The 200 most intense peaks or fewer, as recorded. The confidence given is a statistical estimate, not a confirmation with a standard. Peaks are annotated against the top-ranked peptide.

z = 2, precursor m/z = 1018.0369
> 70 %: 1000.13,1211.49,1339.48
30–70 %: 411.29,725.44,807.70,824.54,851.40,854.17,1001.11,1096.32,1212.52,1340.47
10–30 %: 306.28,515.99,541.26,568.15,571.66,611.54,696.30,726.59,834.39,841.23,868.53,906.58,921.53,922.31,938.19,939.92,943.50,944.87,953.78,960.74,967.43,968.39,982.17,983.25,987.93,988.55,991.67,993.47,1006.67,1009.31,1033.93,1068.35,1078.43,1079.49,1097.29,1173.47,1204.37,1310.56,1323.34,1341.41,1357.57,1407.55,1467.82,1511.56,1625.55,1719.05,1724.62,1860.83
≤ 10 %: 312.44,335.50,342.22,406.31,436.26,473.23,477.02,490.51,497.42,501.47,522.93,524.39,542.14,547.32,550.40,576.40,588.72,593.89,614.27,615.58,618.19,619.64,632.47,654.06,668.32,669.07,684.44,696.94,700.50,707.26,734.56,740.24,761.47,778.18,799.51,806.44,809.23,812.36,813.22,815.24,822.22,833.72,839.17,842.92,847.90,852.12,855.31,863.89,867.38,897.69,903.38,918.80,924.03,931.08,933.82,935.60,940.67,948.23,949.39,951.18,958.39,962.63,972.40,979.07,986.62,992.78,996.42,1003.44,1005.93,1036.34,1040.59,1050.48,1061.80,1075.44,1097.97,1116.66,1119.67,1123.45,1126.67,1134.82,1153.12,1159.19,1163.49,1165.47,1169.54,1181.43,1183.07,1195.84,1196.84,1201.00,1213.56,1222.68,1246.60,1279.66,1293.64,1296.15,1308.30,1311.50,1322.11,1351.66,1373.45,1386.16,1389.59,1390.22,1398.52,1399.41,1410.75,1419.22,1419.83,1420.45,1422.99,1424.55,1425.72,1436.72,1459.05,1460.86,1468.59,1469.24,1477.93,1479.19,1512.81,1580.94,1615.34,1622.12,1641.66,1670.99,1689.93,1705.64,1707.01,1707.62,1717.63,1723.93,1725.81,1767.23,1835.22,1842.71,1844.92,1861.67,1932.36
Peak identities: 306.28 = a_3, 411.29 = y_3, 568.15 = b_5, 668.32 = a_6, 696.30 = b_6, 707.26 = y_6-H2O, 725.44 = y_6, 726.59 = y_6 iso1, 806.44 = b_7-H2O, 807.70 = y_13(2+), 824.54 = b_7, 851.40 = y_14(2+), 854.17 = y_7, 855.31 = y_7 iso1, 921.53 = b_8-H2O, 931.08 = b_16(2+), 949.39 = y_8-H2O, 967.43 = y_8, 968.39 = y_8 iso1, 1050.48 = b_9-H2O, 1068.35 = b_9, 1078.43 = y_9-H2O, 1079.49 = y_9-NH3, 1096.32 = y_9, 1097.29 = y_9 iso1, 1163.49 = b_10-H2O, 1181.43 = b_10, 1211.49 = y_10, 1212.52 = y_10 iso1, 1310.56 = b_11, 1311.50 = b_11 iso1, 1339.48 = y_11, 1340.47 = y_11 iso1, 1407.55 = b_12-NH3, 1424.55 = b_12, 1425.72 = b_12 iso1, 1467.82 = y_12, 1511.56 = b_13, 1723.93 = b_15, 1860.83 = b_16, 1861.67 = b_16 iso1
Peptide candidates:
1. IGYSFKKDEIENSIVHR	confident
Elemental formula: C91H143N25O28 | Error: +2.9 ppm | Matched intensity: 39% | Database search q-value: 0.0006 | From protein: U3 small nucleolar RNA-associated protein 6 homolog (UTP6, Q9NYH9) | Order taken from the database: I1-Y3

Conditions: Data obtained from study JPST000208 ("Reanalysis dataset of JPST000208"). In terms of species, the sample is from Homo sapiens. The sample: material: cultured cells; health: colorectal cancer; mixed cell lines: SW480 (non-metastatic) and SW620 (metastatic). Protein cleavage by trypsin. Measurements were performed with LTQ Orbitrap Velos as the instrument. Low-resolution MS/MS; allow 0.5 m/z on fragment masses.